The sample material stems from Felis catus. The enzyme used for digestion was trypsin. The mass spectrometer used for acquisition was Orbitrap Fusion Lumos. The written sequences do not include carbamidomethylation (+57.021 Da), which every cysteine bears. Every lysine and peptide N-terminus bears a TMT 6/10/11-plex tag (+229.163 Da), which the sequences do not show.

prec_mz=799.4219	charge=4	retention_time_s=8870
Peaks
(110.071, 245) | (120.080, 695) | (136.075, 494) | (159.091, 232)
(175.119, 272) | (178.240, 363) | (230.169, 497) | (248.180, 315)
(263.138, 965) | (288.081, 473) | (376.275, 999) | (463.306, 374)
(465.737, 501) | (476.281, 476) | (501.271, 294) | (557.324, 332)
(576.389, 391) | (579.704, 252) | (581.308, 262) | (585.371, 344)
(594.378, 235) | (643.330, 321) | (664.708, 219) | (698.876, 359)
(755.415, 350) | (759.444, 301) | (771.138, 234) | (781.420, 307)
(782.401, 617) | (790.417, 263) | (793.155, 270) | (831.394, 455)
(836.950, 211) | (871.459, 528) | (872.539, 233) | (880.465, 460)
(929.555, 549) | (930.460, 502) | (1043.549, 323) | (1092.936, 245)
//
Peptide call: QGAACNVLFVNSVDMESLTGPQAISK
Certainty: 0.90
Alternative assignments: none
PTMs: only the fixed ones | Molecular formula: C132[13C]8H230N34[15N]2O44S2 | Calculated mass: 3193.6517 Da | Bond coverage: 9 of 25 | From protein: Tensin 1 (TNS1, A0ABI7Y9K7) | Location: 1761-1786 | Order not shown by the fragments: Q1-A4, C5-N6, F9-T19, P21-A23
Identified fragments: [(120.080, "imm(F)"), (230.169, "intact tag"), (376.275, "y1"), (463.306, "y2"), (557.324, "b4"), (576.389, "y3"), (831.394, "b6"), (872.539, "y6"), (929.555, "y7"), (930.460, "b7"), (1043.549, "b8")]